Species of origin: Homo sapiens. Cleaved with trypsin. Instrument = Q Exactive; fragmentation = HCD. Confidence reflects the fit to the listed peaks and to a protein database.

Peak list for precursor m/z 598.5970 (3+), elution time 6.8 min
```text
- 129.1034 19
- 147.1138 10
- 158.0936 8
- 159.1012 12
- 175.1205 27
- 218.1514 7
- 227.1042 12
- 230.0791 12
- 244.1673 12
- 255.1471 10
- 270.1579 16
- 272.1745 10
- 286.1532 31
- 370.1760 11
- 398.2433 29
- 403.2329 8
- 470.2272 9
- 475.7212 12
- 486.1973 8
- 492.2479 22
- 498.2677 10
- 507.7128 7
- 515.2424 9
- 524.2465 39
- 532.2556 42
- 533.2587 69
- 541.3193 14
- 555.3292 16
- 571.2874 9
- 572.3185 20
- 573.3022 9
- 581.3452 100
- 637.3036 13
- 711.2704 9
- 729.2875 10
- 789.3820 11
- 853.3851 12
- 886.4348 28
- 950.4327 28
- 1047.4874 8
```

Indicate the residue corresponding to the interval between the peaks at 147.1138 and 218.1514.
The step is 71.0376; alanine (A) has residue mass 71.0371 and matches it.

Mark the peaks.
147.1138 (y1) | 218.1514 (y2) | 403.2329 (y4) | 637.3036 (y6) | 853.3851 (y8) | 950.4327 (y9) | 475.7212 (y9^2) | 1047.4874 (y10) | 524.2465 (y10^2) | 230.0791 (b2) | 486.1973 (b5) | 129.1034 (y1-18) | 573.3022 (y6-64) | 789.3820 (y8-64) | 886.4348 (y9-64) | 492.2479 (y10-64^2) | 515.2424 (y10-18^2) | 729.2875 (b8-18)

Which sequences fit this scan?
NDGQASSSPPSESM(ox)GQAK (99%)

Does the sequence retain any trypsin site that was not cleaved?
No.

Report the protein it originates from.
Protein SLX4IP (SLX4IP, Q5VYV7), residues 206 to 223.